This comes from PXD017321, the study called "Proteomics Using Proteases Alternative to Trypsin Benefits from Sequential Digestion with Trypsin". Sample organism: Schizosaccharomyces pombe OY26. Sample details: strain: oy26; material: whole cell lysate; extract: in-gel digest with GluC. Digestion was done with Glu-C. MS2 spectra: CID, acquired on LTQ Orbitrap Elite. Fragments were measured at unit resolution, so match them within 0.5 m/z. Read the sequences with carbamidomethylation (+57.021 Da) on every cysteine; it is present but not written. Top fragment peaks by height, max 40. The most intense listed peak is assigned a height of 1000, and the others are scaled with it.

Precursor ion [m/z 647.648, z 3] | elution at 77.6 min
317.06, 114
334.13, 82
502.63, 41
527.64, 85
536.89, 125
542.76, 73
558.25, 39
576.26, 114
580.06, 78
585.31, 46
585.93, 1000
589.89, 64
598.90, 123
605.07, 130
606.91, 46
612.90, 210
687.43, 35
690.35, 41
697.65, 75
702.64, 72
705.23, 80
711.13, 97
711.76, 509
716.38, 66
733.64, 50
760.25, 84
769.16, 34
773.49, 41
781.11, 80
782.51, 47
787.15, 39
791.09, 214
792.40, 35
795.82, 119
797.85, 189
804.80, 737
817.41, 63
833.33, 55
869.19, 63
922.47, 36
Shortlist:
- ADLRAYTPGYKFSHWE	0.90
Calculated monoisotopic mass: 1939.9217 Da; Backbone bonds with an ion: 9 of 15; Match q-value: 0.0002; Observed mass: 1939.922 Da
Interpreted peaks:
317.06, 114 <unassigned>
334.13, 82 <y(2)>
502.63, 41 <unassigned>
527.64, 85 <y(8)^2>
536.89, 125 <b(14)^3>
542.76, 73 <unassigned>
558.25, 39 <y(4)>
576.26, 114 <y(9)^2>
580.06, 78 <unassigned>
585.31, 46 <unassigned>
585.93, 1000 <y(14)^3>
589.89, 64 <unassigned>
598.90, 123 <b(15)^3>
605.07, 130 <unassigned>
606.91, 46 <unassigned>
612.90, 210 <unassigned>
687.43, 35 <unassigned>
690.35, 41 <b(6)>
697.65, 75 <unassigned>
702.64, 72 <unassigned>
705.23, 80 <y(5)>
711.13, 97 <unassigned>
711.76, 509 <unassigned>
716.38, 66 <unassigned>
733.64, 50 <unassigned>
760.25, 84 <unassigned>
769.16, 34 <unassigned>
773.49, 41 <unassigned>
781.11, 80 <unassigned>
782.51, 47 <unassigned>
787.15, 39 <unassigned>
791.09, 214 <unassigned>
792.40, 35 <unassigned>
795.82, 119 <b(14)-NH3^2 or b(14)-H2O^2>
797.85, 189 <unassigned>
804.80, 737 <b(14)^2>
817.41, 63 <unassigned>
833.33, 55 <y(6)>
869.19, 63 <unassigned>
922.47, 36 <unassigned>